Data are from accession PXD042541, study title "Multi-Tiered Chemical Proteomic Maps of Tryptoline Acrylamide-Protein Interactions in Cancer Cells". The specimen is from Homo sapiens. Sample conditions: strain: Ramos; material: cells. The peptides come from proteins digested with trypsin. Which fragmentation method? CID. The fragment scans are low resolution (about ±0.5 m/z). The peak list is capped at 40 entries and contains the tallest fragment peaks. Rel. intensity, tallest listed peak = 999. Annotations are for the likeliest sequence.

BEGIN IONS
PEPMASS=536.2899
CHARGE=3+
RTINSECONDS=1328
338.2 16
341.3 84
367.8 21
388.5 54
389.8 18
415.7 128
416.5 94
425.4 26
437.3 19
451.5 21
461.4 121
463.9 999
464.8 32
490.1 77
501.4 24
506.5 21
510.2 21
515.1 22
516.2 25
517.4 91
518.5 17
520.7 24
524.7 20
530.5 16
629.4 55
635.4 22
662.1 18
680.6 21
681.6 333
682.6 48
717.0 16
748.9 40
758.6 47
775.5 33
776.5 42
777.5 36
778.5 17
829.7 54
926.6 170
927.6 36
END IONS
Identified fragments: 501.4: y3+, 629.4: y4+, 758.6: y5+, 829.7: y6+, 926.6: y7+, 463.9: y7++, 681.6: b3+, 341.3: b3++, 425.4: b5++, 490.1: b6++, 635.4: b8++, 517.4: b2-NH3+, 506.5: a2+, 518.5: b2-NH3+ 13C, 682.6: b3+ 13C, 927.6: y7+ 13C
Best match: TK[TMTpro]FPAEQYYR
Estimated probability: 0.99
Close rivals: none
Modified residues: a TMTpro tag on K2
Elemental formula: C69[13C]7H112N16[15N]2O20
Monoisotopic mass: 1605.8476 Da
Bond coverage: 6 of 9
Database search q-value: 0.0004
Taxon: Homo sapiens
Residues whose order the peaks leave open: T1-F3, Y9-R10